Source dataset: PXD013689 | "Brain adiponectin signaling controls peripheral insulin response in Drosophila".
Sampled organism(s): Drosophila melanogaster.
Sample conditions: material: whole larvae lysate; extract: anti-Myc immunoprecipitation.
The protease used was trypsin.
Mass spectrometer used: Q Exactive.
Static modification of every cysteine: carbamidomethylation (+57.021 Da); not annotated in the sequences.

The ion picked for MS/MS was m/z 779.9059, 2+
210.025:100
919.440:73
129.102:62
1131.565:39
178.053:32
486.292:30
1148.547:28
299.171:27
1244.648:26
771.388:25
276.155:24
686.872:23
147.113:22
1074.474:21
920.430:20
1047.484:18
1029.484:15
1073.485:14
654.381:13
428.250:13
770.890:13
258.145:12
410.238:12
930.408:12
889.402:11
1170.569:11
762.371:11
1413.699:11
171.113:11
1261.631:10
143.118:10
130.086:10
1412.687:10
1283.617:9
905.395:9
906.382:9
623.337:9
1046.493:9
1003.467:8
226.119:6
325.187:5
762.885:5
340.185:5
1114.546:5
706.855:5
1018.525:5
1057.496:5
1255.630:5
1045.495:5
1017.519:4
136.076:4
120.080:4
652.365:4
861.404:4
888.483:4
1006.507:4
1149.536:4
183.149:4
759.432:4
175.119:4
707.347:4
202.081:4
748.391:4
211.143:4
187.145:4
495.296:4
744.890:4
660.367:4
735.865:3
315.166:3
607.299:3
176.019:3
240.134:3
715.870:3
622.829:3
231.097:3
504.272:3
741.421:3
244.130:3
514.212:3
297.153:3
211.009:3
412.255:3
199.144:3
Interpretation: ADKLNEEVRDLEK [confident, 99%]
Modifications: none; Calculated monoisotopic mass: 1557.7999 Da; Intensity explained: 33%; Backbone bonds with an ion: 11 of 12; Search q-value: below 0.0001; Organism: Drosophila melanogaster; Observed mass: 1557.797 Da
Explained peaks: 129.102 is y1-H2O, 1131.565 is y9, 1244.648 is y10, 771.388 is prec-NH3(2+), 276.155 is y2, 686.872 is y11(2+), 147.113 is y1, 428.250 is b4, 258.145 is y2-H2O, 410.238 is b4-H2O, 1170.569 is b10, 130.086 is y1-NH3, 1114.546 is y9-NH3, 706.855 is b12(2+), 1018.525 is y8 13C, 1017.519 is y8, 888.483 is y7, 759.432 is y6, 660.367 is y5, 315.166 is b3, 622.829 is y10(2+), 504.272 is y4, 741.421 is y6-H2O, 297.153 is b3-H2O
Another precursor seems to contribute: GLQLTQPNTNNFGR, 2+, precursor 780.40. Ions: 171.113 is b2, 175.119 is y1, 299.171 is b3, 412.255 is b4, 607.299 is y5, 919.440 is y8, 1148.547 is y10, 1261.631 is y11